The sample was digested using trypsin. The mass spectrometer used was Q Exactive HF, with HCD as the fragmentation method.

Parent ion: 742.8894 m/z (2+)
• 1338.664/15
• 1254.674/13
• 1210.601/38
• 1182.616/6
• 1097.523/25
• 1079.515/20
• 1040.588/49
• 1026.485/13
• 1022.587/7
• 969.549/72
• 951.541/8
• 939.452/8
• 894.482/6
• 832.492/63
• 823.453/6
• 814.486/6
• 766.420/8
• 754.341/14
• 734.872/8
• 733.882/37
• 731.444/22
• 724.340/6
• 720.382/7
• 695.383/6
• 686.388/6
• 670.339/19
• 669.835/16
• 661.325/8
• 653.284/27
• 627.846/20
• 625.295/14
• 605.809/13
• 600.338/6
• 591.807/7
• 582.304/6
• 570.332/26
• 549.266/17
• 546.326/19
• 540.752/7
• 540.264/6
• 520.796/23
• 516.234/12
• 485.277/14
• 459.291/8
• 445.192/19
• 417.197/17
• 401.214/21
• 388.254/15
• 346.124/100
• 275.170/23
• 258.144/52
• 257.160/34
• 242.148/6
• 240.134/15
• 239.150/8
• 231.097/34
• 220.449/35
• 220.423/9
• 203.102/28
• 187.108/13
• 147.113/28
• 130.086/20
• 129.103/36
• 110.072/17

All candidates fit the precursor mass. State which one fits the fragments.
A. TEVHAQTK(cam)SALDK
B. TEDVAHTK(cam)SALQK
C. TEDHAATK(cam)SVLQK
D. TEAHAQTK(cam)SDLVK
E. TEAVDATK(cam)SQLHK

The peptide is TEDVAHTK(cam)SALQK (B). Per candidate, the matched b and y ions number 6 for A, 28 for B, 14 for C, 6 for D and 9 for E.

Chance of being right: 90%
Interpreted peaks: 147.113 (y1 +K) | 275.170 (y2 +Q) | 388.254 (y3 +L) | 459.291 (y4 +A) | 546.326 (y5 +S) | 731.444 (y6 +K(cam)) | 832.492 (y7 +T) | 969.549 (y8 +H) | 485.277 (y8^2) | 1040.588 (y9 +A) | 520.796 (y9^2) | 570.332 (y10^2 +V) | 1254.674 (y11 +D) | 627.846 (y11^2) | 231.097 (b2 +TE) | 346.124 (b3 +D) | 445.192 (b4 +V) | 516.234 (b5 +A) | 653.284 (b6 +H) | 754.341 (b7 +T) | 939.452 (b8 +K(cam)) | 1026.485 (b9 +S) | 1097.523 (b10 +A) | 549.266 (b10^2) | 1210.601 (b11 +L) | 605.809 (b11^2) | 1338.664 (b12 +Q) | 669.835 (b12^2) | 129.103 (y1-H2O) | 130.086 (y1-NH3) | 257.160 (y2-H2O) | 258.144 (y2-NH3) | 814.486 (y7-H2O) | 951.541 (y8-H2O) | 1022.587 (y9-H2O) | 1079.515 (b10-H2O) | 540.264 (b10-H2O^2) | 540.752 (b10-NH3^2) | 661.325 (b12-NH3^2) | 203.102 (a2) | 417.197 (a4) | 625.295 (a6) | 1182.616 (a11) | 733.882 (precursor-H2O^2) | 242.148 (int LQ) | 110.072 (immonium H) | 670.339 (b12^2+i)